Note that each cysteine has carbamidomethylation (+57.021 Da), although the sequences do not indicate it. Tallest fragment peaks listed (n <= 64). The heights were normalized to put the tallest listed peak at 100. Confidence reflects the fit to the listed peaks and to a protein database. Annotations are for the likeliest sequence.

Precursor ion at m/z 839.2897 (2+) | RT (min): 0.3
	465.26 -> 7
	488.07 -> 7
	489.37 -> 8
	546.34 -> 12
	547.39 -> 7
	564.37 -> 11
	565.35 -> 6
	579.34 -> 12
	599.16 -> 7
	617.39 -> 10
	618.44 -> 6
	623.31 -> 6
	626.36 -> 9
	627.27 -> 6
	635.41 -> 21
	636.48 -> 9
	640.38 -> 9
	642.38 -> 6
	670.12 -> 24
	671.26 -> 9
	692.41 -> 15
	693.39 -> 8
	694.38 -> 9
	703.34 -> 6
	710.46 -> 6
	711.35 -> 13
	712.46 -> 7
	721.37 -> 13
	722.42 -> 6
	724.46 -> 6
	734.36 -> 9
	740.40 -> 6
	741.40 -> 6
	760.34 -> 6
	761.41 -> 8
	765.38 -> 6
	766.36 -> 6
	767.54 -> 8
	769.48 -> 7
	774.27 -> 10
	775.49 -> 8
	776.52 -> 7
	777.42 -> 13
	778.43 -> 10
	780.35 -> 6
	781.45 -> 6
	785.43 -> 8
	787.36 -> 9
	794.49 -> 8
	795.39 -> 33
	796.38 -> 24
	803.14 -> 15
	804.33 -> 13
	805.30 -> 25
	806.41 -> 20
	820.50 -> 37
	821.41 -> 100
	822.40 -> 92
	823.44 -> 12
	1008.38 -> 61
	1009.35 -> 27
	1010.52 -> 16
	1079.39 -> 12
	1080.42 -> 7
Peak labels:
  465.26 y4
  579.34 y5
  694.38 y6
  1008.38 y9
  1079.39 y10
  599.16 b4
  670.12 b5
  671.26 b5+i
  1009.35 y9+i
  1080.42 y10+i
Best candidate: DCYCAPGCDNTCGK
Match confidence: 99%
Close rivals: none
Calculated monoisotopic mass: 1676.5687 Da
Bonds covered: 5 of 13

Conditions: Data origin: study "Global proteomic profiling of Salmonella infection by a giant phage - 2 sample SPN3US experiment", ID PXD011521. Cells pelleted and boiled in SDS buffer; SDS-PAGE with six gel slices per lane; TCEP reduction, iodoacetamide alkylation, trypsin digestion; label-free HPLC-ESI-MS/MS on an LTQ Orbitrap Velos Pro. The digesting enzyme was trypsin. Instrument used: LTQ Orbitrap Velos. Fragments were measured at unit resolution, so match them within 0.5 m/z.